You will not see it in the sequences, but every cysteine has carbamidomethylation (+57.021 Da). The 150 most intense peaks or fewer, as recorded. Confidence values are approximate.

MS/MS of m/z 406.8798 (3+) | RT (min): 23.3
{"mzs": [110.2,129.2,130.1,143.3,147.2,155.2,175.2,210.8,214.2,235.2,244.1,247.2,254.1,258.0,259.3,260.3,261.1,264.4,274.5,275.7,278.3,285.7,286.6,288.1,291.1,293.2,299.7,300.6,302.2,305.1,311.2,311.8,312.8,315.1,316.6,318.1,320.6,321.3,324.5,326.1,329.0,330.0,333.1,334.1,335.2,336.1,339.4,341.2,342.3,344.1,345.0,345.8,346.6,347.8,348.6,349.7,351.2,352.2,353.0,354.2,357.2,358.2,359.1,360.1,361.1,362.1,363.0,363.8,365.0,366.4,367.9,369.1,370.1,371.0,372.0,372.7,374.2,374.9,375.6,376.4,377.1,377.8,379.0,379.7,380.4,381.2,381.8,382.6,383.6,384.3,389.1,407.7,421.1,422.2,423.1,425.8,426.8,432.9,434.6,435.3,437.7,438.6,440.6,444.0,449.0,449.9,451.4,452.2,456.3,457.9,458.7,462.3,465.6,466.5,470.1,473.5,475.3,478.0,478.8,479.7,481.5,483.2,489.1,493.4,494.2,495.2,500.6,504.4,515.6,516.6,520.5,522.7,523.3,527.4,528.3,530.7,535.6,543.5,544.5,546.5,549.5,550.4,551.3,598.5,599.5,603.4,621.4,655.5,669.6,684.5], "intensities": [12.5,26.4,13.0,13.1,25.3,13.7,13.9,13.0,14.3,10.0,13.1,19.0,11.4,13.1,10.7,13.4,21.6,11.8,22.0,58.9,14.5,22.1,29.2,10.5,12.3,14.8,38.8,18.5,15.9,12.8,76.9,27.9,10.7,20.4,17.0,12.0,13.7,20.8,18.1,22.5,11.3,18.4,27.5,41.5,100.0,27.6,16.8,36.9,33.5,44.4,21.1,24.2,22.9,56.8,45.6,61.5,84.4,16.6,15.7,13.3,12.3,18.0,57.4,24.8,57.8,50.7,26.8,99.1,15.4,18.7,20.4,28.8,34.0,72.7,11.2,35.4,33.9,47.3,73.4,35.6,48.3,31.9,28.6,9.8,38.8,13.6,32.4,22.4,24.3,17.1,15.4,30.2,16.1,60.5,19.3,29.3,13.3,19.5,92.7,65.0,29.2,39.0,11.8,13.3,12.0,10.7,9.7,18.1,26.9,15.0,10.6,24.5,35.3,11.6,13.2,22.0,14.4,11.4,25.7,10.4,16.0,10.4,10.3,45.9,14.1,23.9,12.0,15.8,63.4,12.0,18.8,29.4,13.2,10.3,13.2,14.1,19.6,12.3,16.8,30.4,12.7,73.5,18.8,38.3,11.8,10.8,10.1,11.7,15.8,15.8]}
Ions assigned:
y1: 147.2
y6^2+: 275.7
b6^2+: 299.7
y7^2+: 311.2
b7^2+: 335.2
y3: 351.2
y3 M+1: 352.2
b8^2+: 363.8
y4: 422.2
y4 M+1: 423.1
b4: 456.3
y5: 493.4
y5 M+1: 494.2
b5: 527.4
y6: 550.4
y6 M+1: 551.3
b6: 598.5
b6 M+1: 599.5
y7: 621.4
Ranked matches: {"LRGEAAAGAAGM[+15.9949]K": "99%"}
Molecular formula: C49H87N17O17S | Monoisotopic mass: 1217.6187 Da | Precursor mass error: -0.9 ppm | Share of listed intensity explained: 21% | Backbone bonds with an ion: 8 of 12 | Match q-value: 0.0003 | Source protein: Kinesin light chain 3 (KLC3, Q6P597) | Residues: 450-462 | Organism: Homo sapiens | Residues whose order the peaks leave open: L1-E4, G11-M12

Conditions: Taxonomy: Homo sapiens. The sample: strain: 38HK (HPV38 E6/E7-transformed keratinocytes); material: nuclear protein extract; extract: tandem affinity purification (IgG then calmodulin). Proteins were digested with trypsin. Instrument: LTQ Orbitrap Elite, CID. Low-resolution MS/MS; allow 0.5 m/z on fragment masses.